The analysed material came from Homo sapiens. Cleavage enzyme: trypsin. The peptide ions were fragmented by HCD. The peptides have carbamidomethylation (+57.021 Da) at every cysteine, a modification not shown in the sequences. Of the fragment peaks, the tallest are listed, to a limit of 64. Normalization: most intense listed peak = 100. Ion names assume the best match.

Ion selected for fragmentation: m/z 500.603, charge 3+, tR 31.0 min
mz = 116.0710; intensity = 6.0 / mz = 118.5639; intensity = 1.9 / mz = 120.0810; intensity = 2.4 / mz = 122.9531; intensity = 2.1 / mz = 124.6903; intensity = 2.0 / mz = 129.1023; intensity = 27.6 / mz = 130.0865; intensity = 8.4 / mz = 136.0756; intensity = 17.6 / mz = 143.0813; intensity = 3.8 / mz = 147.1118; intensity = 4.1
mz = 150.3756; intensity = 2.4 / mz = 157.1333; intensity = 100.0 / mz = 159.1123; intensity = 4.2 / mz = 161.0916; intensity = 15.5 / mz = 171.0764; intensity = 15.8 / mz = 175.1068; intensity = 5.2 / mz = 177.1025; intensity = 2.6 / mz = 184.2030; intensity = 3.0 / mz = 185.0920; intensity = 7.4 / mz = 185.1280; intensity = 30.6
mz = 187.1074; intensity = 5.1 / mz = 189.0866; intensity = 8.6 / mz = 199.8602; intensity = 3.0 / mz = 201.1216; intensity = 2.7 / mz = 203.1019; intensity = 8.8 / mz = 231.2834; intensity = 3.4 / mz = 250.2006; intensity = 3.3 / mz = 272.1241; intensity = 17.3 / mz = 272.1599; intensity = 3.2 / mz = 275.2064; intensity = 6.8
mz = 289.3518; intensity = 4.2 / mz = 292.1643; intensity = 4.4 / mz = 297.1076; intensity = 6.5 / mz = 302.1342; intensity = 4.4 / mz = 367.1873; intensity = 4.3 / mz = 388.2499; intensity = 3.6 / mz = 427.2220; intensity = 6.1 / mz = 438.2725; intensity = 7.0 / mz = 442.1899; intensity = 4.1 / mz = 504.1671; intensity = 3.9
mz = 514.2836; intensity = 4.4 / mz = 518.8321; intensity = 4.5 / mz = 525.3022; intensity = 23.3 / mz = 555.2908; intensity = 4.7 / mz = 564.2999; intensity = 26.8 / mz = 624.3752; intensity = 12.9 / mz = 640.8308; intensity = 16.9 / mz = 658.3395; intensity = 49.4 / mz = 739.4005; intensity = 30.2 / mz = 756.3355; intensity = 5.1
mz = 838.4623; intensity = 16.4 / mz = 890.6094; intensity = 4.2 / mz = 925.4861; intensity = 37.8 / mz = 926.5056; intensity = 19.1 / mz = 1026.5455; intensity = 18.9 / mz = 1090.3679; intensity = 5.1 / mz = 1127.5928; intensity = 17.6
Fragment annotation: 129.1023 -> y1-18 | 130.0865 -> y1-17 | 136.0756 -> imm Y | 147.1118 -> y1 | 157.1333 -> a2 | 159.1123 -> int(SV-28) | 161.0916 -> int(ST-28) | 171.0764 -> int(ST-18) | 175.1068 -> int(TT-28) | 185.0920 -> int(TT-18) | 185.1280 -> b2 | 187.1074 -> int(SV) | 189.0866 -> int(ST) | 201.1216 -> int(LS) | 203.1019 -> int(TT) | 272.1599 -> b3 | 275.2064 -> y2 | 292.1643 -> int(YK) | 302.1342 -> int(SVD) | 438.2725 -> y3 | 525.3022 -> y4 | 555.2908 -> y10-18^2 | 564.2999 -> y10^2 | 624.3752 -> y5 | 658.3395 -> y12^2 | 739.4005 -> y6 | 838.4623 -> y7 | 925.4861 -> y8 | 1026.5455 -> y9 | 1127.5928 -> y10
Possible identities:
#1 ALSTTTSVDVSYKK	0.99
Modifications: none
Theoretical neutral mass: 1498.7879 Da
Backbone bonds with an ion: 12 of 13
From protein: Melanoma-associated antigen B3 (MAGEB3, O15480)
Protein positions: 68-81
Neutral mass: 1498.787 Da
Order not shown by the fragments: A1-L2